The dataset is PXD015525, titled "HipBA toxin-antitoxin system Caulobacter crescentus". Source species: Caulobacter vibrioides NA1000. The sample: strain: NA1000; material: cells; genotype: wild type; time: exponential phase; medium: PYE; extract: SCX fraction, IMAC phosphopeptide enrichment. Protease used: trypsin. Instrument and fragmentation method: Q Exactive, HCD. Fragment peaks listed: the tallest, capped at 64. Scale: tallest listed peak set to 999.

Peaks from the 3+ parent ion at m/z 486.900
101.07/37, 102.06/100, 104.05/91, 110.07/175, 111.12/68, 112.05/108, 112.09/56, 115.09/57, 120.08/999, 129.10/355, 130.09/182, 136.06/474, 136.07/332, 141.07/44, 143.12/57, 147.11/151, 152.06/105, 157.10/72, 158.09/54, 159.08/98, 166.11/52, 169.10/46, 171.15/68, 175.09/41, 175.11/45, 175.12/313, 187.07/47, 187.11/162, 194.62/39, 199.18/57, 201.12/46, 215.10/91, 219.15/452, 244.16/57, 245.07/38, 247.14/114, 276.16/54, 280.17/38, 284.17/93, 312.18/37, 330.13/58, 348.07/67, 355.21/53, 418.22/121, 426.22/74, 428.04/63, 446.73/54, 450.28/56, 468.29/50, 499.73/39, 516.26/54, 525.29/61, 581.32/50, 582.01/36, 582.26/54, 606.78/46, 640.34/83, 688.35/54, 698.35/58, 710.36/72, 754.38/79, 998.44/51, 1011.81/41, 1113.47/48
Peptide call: FVVDDENGDLAHK
Confidence: 99%
Runners-up: -
Chemical formula: C63H95N17O23
Intensity explained: 46%
Bonds covered: 9 of 12
From protein: Beta-barrel assembly machine (BAM) protein BamF (bamF, A0A0H3C6G4)
Species: Caulobacter vibrioides
Measured neutral mass: 1457.678 Da
Residues the ladder does not order: F1-V2, D5-E6, G8-D9
Assignments:
imm(E): 102.06
imm(H): 110.07
imm(F): 120.08
y1-H2O: 129.10
y1-NH3: 130.09
y1: 147.11
a2: 219.15
b2: 247.14
y2: 284.17
int VDD: 330.13
y3: 355.21
y4-H2O: 450.28
y4: 468.29
y9++: 499.73
y11++: 606.78
y6: 640.34
y7: 754.38
y9: 998.44
y10: 1113.47